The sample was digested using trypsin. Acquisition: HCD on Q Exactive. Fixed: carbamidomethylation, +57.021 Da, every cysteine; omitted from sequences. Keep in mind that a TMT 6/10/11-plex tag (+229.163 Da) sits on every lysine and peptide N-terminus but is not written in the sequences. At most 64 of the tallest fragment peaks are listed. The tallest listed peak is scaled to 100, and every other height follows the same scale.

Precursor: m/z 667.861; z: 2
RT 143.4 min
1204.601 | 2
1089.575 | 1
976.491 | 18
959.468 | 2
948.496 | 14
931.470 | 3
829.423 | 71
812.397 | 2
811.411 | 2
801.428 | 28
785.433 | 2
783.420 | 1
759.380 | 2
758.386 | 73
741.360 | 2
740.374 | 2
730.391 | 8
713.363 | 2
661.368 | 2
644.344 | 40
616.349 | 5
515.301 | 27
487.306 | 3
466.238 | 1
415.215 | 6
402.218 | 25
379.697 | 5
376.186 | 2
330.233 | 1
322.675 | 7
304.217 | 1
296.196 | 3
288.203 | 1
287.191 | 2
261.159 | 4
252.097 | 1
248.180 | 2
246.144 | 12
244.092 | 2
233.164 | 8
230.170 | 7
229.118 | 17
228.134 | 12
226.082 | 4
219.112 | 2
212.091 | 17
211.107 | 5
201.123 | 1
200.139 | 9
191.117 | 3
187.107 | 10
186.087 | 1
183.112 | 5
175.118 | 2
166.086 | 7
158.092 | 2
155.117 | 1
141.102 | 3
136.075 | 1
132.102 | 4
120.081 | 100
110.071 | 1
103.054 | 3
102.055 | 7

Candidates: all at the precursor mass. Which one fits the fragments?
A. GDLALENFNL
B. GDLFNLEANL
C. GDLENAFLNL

C - GDLENAFLNL. Compare the matched b and y ions: 6 for A, 6 for B and 10 for C.

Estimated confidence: 0.99
Fragment ions: y1 at 132.102 | y2 at 246.144 | b1 at 287.191 | b2 at 402.218 | b3 at 515.301 | b4 at 644.344 | b5 at 758.386 | b6 at 829.423 | b7 at 976.491 | b8 at 1089.575 | y2-H2O at 228.134 | y2-NH3 at 229.118 | b5-H2O at 740.374 | b5-NH3 at 741.360 | b6-H2O at 811.411 | b6-NH3 at 812.397 | b7-NH3 at 959.468 | a3 at 487.306 | a4 at 616.349 | a5 at 730.391 | a6 at 801.428 | a7 at 948.496 | internal-NA-CO at 158.092 | internal-NA at 186.087 | internal-AF-CO at 191.117 | internal-AF at 219.112 | internal-EN-H2O at 226.082 | internal-FL-CO at 233.164 | internal-EN at 244.092 | internal-FL at 261.159 | immonium E at 102.055 | immonium F at 120.081 | tag ion at 230.170